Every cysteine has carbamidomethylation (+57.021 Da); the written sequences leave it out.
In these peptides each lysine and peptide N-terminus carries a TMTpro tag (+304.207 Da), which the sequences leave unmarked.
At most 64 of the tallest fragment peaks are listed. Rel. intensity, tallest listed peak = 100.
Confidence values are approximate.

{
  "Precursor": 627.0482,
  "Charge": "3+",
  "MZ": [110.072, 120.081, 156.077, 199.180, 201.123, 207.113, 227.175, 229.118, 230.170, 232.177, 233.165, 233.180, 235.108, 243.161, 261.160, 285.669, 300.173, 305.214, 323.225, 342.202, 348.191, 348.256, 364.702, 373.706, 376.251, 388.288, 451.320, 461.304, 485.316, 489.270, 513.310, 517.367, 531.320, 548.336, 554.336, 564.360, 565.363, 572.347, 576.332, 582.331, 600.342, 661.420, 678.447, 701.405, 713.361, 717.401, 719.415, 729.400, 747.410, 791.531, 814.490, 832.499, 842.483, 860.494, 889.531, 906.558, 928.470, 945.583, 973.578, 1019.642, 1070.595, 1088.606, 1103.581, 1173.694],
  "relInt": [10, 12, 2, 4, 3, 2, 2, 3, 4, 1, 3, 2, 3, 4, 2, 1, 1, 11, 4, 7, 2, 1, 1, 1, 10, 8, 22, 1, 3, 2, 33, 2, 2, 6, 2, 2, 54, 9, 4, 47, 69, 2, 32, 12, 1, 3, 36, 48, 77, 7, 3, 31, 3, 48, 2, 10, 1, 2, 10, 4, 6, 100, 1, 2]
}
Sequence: AHSFILDIINK (prob. 99%)
Modifications: only the fixed ones; Formula: C75[13C]14H145N17[15N]4O22; Calculated monoisotopic mass: 1878.1224 Da; Intensity explained: 92%; Bonds covered: 10 of 10; Source protein: Apolipoprotein B-100 (APOB, A0A9F3QUS3); Location: 1070-1080; Species: Python bivittatus; Neutral mass: 1878.123 Da
Ion assignments:
- imm(H), 110.072
- imm(F), 120.081
- internal IL-CO, 199.180
- internal LD-CO, 201.123
- internal SF-CO, 207.113
- internal IL, 227.175
- internal LD, 229.118
- internal FI-CO, 233.165
- internal SF, 235.108
- internal FI, 261.160
- intact tag, 305.214
- internal ILD, 342.202
- internal SFI, 348.191
- a1, 348.256
- b1, 376.251
- y1, 451.320
- a2, 485.316
- internal FILD, 489.270
- b2, 513.310
- y2-NH3, 548.336
- y2, 565.363
- a3, 572.347
- b3-H2O, 582.331
- b3, 600.342
- y3-NH3, 661.420
- y3, 678.447
- a4, 719.415
- b4-H2O, 729.400
- b4, 747.410
- y4, 791.531
- a5, 832.499
- b5-H2O, 842.483
- b5, 860.494
- y5-NH3, 889.531
- y5, 906.558
- a6, 945.583
- b6, 973.578
- y6, 1019.642
- b7-H2O, 1070.595
- b7, 1088.606

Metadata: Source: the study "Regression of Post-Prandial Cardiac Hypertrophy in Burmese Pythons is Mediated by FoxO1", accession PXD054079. This one is from Python bivittatus. Recorded for this sample: material: heart ventricle tissue; mixed: pooled feeding timepoints (TMT multiplex). The protease used was trypsin. Instrument: Q Exactive HF-X. Note that fragments of known charge are reported as if singly charged.